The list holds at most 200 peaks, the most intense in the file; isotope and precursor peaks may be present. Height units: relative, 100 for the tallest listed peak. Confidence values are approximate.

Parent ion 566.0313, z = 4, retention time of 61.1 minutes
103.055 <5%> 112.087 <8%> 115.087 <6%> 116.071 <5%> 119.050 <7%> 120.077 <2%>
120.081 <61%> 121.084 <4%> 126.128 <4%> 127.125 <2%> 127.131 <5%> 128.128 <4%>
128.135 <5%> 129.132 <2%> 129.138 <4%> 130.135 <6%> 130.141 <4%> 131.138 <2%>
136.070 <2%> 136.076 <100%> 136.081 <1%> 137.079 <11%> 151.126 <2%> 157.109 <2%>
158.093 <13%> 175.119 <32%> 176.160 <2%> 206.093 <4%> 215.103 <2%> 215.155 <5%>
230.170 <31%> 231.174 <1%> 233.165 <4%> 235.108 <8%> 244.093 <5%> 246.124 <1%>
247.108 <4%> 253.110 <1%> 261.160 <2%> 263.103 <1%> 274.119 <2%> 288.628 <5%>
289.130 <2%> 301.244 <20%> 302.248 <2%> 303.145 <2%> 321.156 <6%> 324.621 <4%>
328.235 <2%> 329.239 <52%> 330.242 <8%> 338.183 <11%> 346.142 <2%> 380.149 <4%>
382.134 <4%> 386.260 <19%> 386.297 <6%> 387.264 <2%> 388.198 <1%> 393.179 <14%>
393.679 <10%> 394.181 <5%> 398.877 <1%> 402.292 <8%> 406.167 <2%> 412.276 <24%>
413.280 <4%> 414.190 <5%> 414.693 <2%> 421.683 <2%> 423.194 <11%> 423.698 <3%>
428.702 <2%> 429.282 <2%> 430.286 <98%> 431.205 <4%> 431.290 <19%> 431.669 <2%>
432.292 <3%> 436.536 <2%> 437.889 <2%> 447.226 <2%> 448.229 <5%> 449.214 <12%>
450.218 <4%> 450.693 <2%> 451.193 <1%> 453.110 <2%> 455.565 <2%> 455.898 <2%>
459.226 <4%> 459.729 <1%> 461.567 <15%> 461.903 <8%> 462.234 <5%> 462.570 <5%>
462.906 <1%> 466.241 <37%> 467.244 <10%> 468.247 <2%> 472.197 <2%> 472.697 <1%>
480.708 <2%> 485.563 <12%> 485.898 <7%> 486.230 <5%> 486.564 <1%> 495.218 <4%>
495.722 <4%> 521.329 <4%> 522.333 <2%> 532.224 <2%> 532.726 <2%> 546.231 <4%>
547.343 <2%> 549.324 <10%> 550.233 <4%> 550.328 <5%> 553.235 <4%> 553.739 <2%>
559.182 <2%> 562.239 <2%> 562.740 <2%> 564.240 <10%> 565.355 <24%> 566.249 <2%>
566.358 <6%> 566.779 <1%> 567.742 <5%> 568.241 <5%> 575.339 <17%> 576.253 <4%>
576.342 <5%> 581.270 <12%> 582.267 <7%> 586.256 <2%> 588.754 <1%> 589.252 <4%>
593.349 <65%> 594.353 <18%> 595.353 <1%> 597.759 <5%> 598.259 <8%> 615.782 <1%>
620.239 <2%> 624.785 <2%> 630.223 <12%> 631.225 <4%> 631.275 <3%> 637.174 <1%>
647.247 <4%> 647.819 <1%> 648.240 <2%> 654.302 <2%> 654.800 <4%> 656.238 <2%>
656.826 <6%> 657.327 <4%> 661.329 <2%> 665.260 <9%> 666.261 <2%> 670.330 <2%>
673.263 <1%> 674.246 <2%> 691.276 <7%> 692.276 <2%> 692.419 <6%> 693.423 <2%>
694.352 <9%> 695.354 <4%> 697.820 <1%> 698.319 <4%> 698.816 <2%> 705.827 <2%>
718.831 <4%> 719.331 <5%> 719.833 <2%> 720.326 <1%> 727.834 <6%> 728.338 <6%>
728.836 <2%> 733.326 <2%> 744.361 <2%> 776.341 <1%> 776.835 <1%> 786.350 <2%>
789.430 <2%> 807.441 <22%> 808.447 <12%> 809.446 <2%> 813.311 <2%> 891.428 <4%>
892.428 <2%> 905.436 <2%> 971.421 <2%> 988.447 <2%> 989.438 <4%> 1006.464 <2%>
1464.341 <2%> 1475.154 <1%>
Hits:
1. [TMT6plex]-VTYVDFLAYDILDQYR with a calcium ion in place of two protons (+37.947 Da) (unlocalised) - 0.90
Peak labels:
y1	175.12
y2	338.18
y3	466.24
y4	581.27
y5	694.35
y7++	480.71
y8++	562.24
y9++	597.76
y10++	654.30
y11++	727.83
b1	329.24
b2	430.29
b3	593.35
b4	692.42
b5	807.44
y1-H2O	157.11
y1-NH3	158.09
y2-NH3	321.16
y3-H2O	448.23
y3-NH3	449.21
y4-NH3	564.24
y7-NH3++	472.20
y8-H2O++	553.24
y9-H2O++	588.75
y11-H2O++	718.83
y12-H2O++	776.34
b2-H2O	412.28
b3-H2O	575.34
b5-H2O	789.43
a1	301.24
a2	402.29
internal-VD	215.10
internal-FL-CO	233.17
internal-AY	235.11
internal-DQ	244.09
internal-FL	261.16
internal-DF	263.10
internal-D[Cation:Ca]IL	380.15
internal-DFLA	447.23
immonium R-NH3	112.09
immonium F	120.08
immonium Y	136.08
whole tag	230.17
reporter ion	126.13
reporter ion	127.13
reporter ion	127.13
reporter ion	128.13
reporter ion	128.14
reporter ion	129.13
reporter ion	129.14
reporter ion	130.14
reporter ion	130.14
reporter ion	131.14
immonium F iso1	121.08
immonium Y iso1	137.08
whole tag iso1	231.17
a1 iso1	302.25
b1 iso1	330.24
b2-H2O iso1	413.28
b2 iso1	431.29
b2 iso2	432.29
y3-NH3 iso1	450.22
y3 iso1	467.24
y3 iso2	468.25
y7-NH3++ iso1	472.70
y8-H2O++ iso1	553.74
b3-H2O iso1	576.34
b3 iso1	594.35
b3 iso2	595.35
b4 iso1	693.42
y5 iso1	695.35
y11-H2O++ iso1	719.33
y11-H2O++ iso2	719.83
y11++ iso1	728.34
y11++ iso2	728.84
b5 iso1	808.45
b5 iso2	809.45

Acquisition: This one is from Mus musculus. Experimental condition: strain: C57BL/6 background; material: tibialis anterior muscle; health: mixed: healthy and Duchenne muscular dystrophy models; time: 80 weeks of age; multiplexed genotypes: wild type, mdx, mdx52 (3 mice each); fraction: IEF fraction 12. Digestion: trypsin. Acquisition details: instrument Q Exactive, fragmentation HCD.